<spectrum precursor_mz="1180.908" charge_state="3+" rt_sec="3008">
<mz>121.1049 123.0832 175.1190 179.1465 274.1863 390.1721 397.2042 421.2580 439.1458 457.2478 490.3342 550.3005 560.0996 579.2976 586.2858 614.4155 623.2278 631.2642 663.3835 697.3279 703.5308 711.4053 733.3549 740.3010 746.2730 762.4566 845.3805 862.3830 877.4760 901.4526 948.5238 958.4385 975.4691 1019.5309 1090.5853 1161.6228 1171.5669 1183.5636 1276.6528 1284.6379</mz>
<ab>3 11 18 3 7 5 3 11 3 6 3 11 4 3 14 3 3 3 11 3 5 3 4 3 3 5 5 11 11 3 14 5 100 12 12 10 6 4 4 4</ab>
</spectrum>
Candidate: FPDM[Oxidation]AANVIPVLM[Oxidation]EFLSDNNEAAAADVLEFVR
Assignment confidence: 90%
Modified residues: oxidation on M4 and oxidation on M13
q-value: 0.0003
Protein match: Coatomer subunit beta (COPB1, P53618)
Precursor neutral mass: 3539.702 Da
Residues the ladder does not order: F1-V8, P10-V11, L12-E21
Fragment assignments:
175.12 → y1
274.19 → y2
421.26 → y3
550.30 → y4
663.38 → y5
762.46 → y6
877.48 → y7
948.52 → y8
1090.59 → y10
1161.62 → y11
862.38 → b8
975.47 → b9
1171.57 → b11
631.26 → b6-H2O
746.27 → b7-NH3
958.44 → b9-NH3
390.17 → internal LM[Oxidation]E
457.25 → internal PVLM[Oxidation]
733.35 → internal PVLM[Oxidation]EF

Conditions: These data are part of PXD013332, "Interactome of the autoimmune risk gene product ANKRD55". Sampled organism(s): Homo sapiens. The sample: strain: HEK293; material: cells; genotype: overexpression of FLAG-ANKRD55 isoform 001; extract: total protein extract, FLAG immunoprecipitate; method: nanoLC-MS/MS, LTQ Orbitrap XL, DDA CID. Digestion: trypsin. The technique used to fragment the peptides was CID.